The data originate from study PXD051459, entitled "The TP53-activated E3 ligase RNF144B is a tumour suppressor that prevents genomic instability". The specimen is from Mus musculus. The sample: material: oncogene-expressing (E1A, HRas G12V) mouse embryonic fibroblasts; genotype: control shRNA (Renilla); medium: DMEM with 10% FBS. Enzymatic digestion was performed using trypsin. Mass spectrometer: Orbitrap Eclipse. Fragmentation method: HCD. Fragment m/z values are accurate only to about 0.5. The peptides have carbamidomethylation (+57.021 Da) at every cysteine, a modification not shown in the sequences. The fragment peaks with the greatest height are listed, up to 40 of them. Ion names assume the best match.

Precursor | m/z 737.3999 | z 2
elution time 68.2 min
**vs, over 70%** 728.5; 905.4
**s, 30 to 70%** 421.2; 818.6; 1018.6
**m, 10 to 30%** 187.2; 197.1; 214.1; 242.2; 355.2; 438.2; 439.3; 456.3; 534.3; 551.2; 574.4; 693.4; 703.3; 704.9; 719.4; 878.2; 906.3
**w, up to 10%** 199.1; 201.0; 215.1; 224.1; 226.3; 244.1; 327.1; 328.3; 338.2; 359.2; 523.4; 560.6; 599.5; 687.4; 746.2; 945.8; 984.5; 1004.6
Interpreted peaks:
574.4	y(5)
703.3	y(6) +E
818.6	y(7) +N(+0.98)
905.4	y(8) +S
1018.6	y(9) +L
560.6	y(10)++ +T
242.2	b(2) +QL
355.2	b(3) +L
456.3	b(4) +T
224.1	b(2)-H2O
338.2	b(3)-NH3
438.2	b(4)-H2O
439.3	b(4)-NH3
214.1	a(2)
327.1	a(3)
728.5	prec-H2O++
906.3	y(8) isotope
Proposed peptide: QLLTLSN(+0.98)ELSQAR
How sure: very high, 98%
Other possibilities: none
PTMs: deamidation on N7; Calculated mass: 1472.7835 Da; Error: +1.2 ppm; Intensity explained: 65%; Cleavages seen: 7 of 12; Protein: Ezrin (Ezr, P26040); Protein's organism: Mus musculus; Precursor neutral mass: 1472.785 Da; Residues whose order the peaks leave open: Q1-L2, L9-R13